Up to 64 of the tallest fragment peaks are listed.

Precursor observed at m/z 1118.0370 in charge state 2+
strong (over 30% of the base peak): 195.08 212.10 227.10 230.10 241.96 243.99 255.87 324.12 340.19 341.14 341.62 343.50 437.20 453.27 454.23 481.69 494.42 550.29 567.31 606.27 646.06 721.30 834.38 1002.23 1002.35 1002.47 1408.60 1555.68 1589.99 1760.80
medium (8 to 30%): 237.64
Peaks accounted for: 606.27 = y5 | 721.30 = y6 | 834.38 = y7 | 1408.60 = y13 | 1555.68 = y14 | 212.10 = b2 | 341.14 = b3 | 454.23 = b4 | 567.31 = b5 | 195.08 = b2-NH3 | 324.12 = b3-NH3 | 437.20 = b4-NH3 | 550.29 = b5-NH3 | 227.10 = internal PE | 340.19 = internal PEL | 453.27 = internal PELL
Candidate peptides: {"NPELLIFDEATSALDNESEK": "90%"}
Calculated mass: 2234.0590 Da
Mass error: +0.2 ppm
Intensity explained: 62%
Cleavages seen: 9 of 19
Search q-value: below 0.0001
Source protein: ABC transporter, ATP-binding protein (CT0215, Q8KFV5)
Taxon: Chlorobaculum tepidum
Measured neutral mass: 2234.059 Da
Residues the ladder does not order: N1-P2, D8-A13, N16-K20

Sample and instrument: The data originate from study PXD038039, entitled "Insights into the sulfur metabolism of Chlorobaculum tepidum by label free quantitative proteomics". Species: Chlorobaculum tepidum TLS. Experimental condition: material: whole cell lysate; time: 40 hours post incubation. Protease: trypsin. Acquired with HCD fragmentation.